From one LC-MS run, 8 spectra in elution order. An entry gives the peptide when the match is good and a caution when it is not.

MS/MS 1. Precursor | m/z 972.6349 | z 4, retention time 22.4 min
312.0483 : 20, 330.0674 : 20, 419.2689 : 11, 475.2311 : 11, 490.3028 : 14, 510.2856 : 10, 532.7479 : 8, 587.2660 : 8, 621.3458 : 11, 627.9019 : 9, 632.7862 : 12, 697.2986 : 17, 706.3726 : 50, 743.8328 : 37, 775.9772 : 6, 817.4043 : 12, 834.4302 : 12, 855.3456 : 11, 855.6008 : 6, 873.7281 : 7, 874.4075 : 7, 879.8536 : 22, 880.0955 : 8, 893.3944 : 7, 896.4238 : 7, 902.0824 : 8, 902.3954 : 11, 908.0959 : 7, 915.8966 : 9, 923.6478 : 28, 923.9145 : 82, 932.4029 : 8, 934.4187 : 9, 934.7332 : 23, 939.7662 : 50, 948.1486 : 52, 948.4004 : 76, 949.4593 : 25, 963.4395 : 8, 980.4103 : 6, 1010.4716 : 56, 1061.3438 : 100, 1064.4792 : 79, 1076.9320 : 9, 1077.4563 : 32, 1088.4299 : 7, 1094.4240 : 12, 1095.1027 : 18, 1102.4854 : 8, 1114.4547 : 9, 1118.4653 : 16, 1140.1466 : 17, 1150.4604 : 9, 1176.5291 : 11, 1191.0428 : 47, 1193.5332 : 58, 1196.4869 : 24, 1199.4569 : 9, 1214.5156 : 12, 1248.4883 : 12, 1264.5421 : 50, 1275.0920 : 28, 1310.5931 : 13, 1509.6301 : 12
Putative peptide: FKPHPSNMM(ox)SKLS(ph)S(ph)EDEEEDEAEDDQSEASGKK
Est. probability: 0.20
Runners-up: FKPHPSNM(ox)MSKLS(ph)S(ph)EDEEEDEAEDDQSEASGKK, probability 0.20; FKPHPSNM(ox)MS(ph)KLS(ph)SEDEEEDEAEDDQSEASGKK, probability 0.10; FKPHPSNM(ox)MS(ph)KLSS(ph)EDEEEDEAEDDQSEASGKK, probability 0.10
Fragment ions (best match): 419.27 is y4+ | 475.23 is y9++ | 490.30 is y5+ | 510.29 is b4+ | 532.75 is y10++ | 587.27 is b10++ | 632.79 is y12++ | 697.30 is y13++ | 706.37 is y7+ | 817.40 is y8-NH3+ | 834.43 is y8+ | 948.15 is precursor-H3PO4++++ | 948.40 is y17++ | 949.46 is y9+ | 1064.48 is y10+ | 1076.93 is b18-H3PO4++ | 1193.53 is y11+ | 1264.54 is y12+

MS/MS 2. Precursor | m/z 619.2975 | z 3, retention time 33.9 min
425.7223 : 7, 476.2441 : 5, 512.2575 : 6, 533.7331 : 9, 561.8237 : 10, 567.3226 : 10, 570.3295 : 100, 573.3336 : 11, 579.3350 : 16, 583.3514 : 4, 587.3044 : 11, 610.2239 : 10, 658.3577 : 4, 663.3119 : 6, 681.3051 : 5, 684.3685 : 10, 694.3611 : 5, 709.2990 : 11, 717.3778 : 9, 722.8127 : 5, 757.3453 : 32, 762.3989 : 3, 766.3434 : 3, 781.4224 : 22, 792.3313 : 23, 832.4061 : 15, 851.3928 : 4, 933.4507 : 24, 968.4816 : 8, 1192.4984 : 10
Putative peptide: RS(ph)TQGVTLTDLQEAEK
Est. probability: 0.55
Runners-up: RST(ph)QGVTLTDLQEAEK, probability 0.35
Fragment ions (best match): 476.24 is y4+ | 512.26 is b5-H3PO4+ | 610.22 is b5+ | 681.31 is a6+ | 709.30 is b6+ | 717.38 is y6+ | 792.33 is b7-H2O+ | 832.41 is y7+ | 933.45 is y8+

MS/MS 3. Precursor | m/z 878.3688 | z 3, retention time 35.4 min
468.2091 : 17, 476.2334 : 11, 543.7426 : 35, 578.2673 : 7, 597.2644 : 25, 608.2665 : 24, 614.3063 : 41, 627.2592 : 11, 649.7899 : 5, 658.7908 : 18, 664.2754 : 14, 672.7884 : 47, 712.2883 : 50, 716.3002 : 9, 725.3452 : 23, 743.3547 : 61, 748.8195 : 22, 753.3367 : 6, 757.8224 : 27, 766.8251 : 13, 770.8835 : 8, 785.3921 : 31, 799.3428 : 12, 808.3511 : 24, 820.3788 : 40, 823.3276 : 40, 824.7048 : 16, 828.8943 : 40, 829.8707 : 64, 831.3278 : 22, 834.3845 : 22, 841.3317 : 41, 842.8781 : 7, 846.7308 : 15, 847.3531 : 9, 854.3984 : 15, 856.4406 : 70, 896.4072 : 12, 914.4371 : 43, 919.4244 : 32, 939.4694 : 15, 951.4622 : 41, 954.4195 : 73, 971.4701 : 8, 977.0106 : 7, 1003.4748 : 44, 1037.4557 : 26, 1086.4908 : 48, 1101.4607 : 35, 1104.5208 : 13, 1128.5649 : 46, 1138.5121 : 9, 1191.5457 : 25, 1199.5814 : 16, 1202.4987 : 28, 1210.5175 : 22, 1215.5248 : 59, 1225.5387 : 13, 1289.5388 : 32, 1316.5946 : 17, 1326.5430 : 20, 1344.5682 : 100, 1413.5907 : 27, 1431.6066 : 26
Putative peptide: SKDHFGLEGDEESTM(ox)LEDSVS(ph)PK
Est. probability: 0.85
Runners-up: SKDHFGLEGDEESTM(ox)LEDS(ph)VSPK, probability 0.10
Modifications: oxidation on M15 and phosphorylation on S21; Calculated monoisotopic mass: 2632.0888 Da
Fragment ions (best match): 543.74 is b10++ | 597.26 is y5+ | 608.27 is b11++ | 614.31 is y6-H3PO4+ | 664.28 is b12-NH3++ | 672.79 is b12++ | 712.29 is y6+ | 716.30 is b13++ | 743.35 is y7-H3PO4+ | 757.82 is b14-H2O++ | 766.83 is b14++ | 785.39 is b7+ | 823.33 is y7-H2O+ | 831.33 is b15-H2O++ | 841.33 is y7+ | 856.44 is y8-H3PO4+ | 914.44 is b8+ | 954.42 is y8+ | 971.47 is b9+ | 1003.47 is y9-H3PO4+ | 1037.46 is y9-CH4SO+ | 1086.49 is b10+ | 1101.46 is y9+ | 1104.52 is y10-H3PO4+ | 1191.55 is y11-H3PO4+ | 1202.50 is y10+ | 1215.52 is b11+ | 1225.54 is y11-CH4SO+ | 1289.54 is y11+ | 1326.54 is b12-H2O+ | 1344.57 is b12+ | 1413.59 is b13-H2O+ | 1431.61 is b13+

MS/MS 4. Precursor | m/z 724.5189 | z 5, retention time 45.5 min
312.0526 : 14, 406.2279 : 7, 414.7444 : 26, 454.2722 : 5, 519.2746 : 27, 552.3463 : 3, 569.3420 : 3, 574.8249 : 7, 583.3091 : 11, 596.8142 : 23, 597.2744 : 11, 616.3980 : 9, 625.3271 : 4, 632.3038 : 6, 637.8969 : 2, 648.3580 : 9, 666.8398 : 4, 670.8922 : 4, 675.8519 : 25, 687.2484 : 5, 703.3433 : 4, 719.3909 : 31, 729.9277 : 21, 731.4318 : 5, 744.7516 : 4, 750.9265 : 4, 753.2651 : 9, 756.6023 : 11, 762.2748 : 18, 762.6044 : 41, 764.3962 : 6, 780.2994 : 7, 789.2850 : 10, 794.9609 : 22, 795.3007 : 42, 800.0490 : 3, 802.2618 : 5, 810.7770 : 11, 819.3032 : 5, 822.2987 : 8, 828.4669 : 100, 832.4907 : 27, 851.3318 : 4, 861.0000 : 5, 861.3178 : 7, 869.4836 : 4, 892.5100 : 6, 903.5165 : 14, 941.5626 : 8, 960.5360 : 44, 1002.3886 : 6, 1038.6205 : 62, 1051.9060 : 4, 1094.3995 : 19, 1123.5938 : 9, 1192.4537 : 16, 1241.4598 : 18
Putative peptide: NHETDGGS(ph)AHGDDDDDGPHFEPVVPLPDKIEVK
Est. probability: 0.45
Runners-up: NHET(ph)DGGSAHGDDDDDGPHFEPVVPLPDKIEVK, probability 0.40
Fragment ions (best match): 406.23 is y7-NH3++ | 414.74 is y7++ | 569.34 is y10++ | 583.31 is internal PDKIE | 616.40 is y5+ | 731.43 is y6+ | 753.27 is b15-H3PO4++ | 762.60 is b21+++ | 780.30 is b8-H3PO4+ | 802.26 is b15++ | 810.78 is b16-H3PO4++ | 828.47 is y7+ | 851.33 is b9-H3PO4+ | 861.00 is b24+++ | 941.56 is y8+ | 1038.62 is y9+ | 1094.40 is b21-H3PO4++ | 1192.45 is b23-H3PO4++ | 1241.46 is b23++

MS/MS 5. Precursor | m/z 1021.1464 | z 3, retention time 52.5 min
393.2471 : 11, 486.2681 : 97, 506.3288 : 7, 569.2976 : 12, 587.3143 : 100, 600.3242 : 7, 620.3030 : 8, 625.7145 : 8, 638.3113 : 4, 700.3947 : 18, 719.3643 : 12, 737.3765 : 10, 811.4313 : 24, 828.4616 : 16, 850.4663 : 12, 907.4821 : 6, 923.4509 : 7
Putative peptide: ENTPPVVISADQMVNEDS(ph)QVQITPNQK
Est. probability: 0.75
Runners-up: ENTPPVVIS(ph)ADQMVNEDSQVQITPNQK, probability 0.15
Fragment ions (best match): 393.25 is internal PPVV | 486.27 is y4+ | 569.30 is y5-H2O+ | 587.31 is y5+ | 620.30 is b6-H2O+ | 638.31 is b6+ | 700.39 is y6+ | 719.36 is b7-H2O+ | 737.38 is b7+ | 811.43 is y7-NH3+ | 828.46 is y7+ | 850.47 is b8+

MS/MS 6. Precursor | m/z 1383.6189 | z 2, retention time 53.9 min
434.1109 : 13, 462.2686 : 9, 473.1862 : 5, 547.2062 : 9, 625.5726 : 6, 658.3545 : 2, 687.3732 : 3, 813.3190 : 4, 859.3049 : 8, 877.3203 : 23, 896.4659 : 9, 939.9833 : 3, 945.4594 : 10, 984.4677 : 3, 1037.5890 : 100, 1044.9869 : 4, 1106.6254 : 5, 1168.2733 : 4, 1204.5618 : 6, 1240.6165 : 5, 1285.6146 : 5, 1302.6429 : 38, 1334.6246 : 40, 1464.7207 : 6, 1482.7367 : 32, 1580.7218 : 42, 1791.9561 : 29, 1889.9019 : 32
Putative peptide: (ac)-M(ox)EDLDQSPLVSSSDS(ph)PPRPQPAFK
Est. probability: 0.80
Runners-up: none close
Fragment ions: 462.27 is y4+ | 473.19 is internal EDLD | 547.21 is b4+ | 687.37 is y6+ | 813.32 is b7-CH4SO+ | 859.30 is b7-H2O+ | 877.32 is b7+ | 896.47 is y17-H3PO4++ | 939.98 is y18-H3PO4++ | 945.46 is y17++ | 1037.59 is y9+ | 1106.63 is y10-H3PO4+ | 1334.62 is precursor-H3PO4++ | 1482.74 is y14-H3PO4+ | 1580.72 is y14+ | 1791.96 is y17-H3PO4+ | 1889.90 is y17+

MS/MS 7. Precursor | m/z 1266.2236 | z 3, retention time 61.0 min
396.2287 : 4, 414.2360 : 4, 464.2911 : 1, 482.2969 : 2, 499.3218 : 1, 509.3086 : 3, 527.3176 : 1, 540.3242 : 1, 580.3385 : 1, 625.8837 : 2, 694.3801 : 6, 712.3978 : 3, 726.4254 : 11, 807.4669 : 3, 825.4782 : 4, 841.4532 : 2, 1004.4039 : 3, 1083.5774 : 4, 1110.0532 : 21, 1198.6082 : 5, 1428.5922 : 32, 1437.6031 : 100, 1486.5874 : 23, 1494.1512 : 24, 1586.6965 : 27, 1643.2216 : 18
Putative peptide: LGGSVLGQIPFLQNC(cam)EDEDS(ph)DEDDELDSVQHKK
Est. probability: 0.90
Runners-up: none close
Modifications: carbamidomethylation on C15 and phosphorylation on S20; Calculated monoisotopic mass: 3795.6459 Da; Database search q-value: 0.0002
Fragment ions: 414.24 is b5+ | 499.32 is a6+ | 509.31 is b6-H2O+ | 527.32 is b6+ | 540.32 is y4+ | 694.38 is b8-H2O+ | 712.40 is b8+ | 726.43 is y6+ | 807.47 is b9-H2O+ | 825.48 is b9+ | 841.45 is y7+ | 1083.58 is y9+ | 1198.61 is y10+ | 1437.60 is y24-H3PO4++ | 1486.59 is y24++ | 1494.15 is y25-H3PO4++ | 1586.70 is y27-H3PO4++ | 1643.22 is y28-H3PO4++

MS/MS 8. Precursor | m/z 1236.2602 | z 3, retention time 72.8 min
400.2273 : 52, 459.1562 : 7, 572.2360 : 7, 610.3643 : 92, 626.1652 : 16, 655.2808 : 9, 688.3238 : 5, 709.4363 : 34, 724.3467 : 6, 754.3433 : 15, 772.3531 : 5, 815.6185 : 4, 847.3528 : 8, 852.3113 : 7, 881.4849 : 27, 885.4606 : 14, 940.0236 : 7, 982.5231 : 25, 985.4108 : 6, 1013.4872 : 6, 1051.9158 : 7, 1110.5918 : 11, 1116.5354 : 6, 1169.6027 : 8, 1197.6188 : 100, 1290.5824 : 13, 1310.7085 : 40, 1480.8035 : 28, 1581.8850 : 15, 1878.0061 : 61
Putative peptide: S(ph)MEELTVIQC(cam)TSQELPAQTGLLSQTGDVPLPAGR
Est. probability: 0.60
Runners-up: SMEELT(ph)VIQC(cam)TSQELPAQTGLLSQTGDVPLPAGR, probability 0.10; SMEELTVIQC(cam)TS(ph)QELPAQTGLLSQTGDVPLPAGR, probability 0.10; SMEELTVIQC(cam)T(ph)SQELPAQTGLLSQTGDVPLPAGR, probability 0.05
Fragment ions (best match): 400.23 is y4+ | 459.16 is b4-H3PO4+ | 572.24 is b5-H3PO4+ | 610.36 is y6+ | 709.44 is y7+ | 772.35 is b7-H3PO4+ | 852.31 is b7-H2O+ | 881.48 is y9+ | 982.52 is y10+ | 1013.49 is b9-H3PO4+ | 1110.59 is y11+ | 1197.62 is y12+ | 1310.71 is y13+ | 1480.80 is y15+ | 1878.01 is y19+

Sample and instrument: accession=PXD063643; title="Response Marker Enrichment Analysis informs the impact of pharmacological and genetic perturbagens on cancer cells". Taxonomy: Homo sapiens. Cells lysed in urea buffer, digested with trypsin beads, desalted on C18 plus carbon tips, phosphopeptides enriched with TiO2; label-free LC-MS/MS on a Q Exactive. The sample: strain: P31/FUJ; material: acute myeloid leukaemia cell line cells; health: acute myeloid leukaemia; extract: phosphopeptide enrichment (TiO2). The sample was digested using trypsin. The instrument was Q Exactive.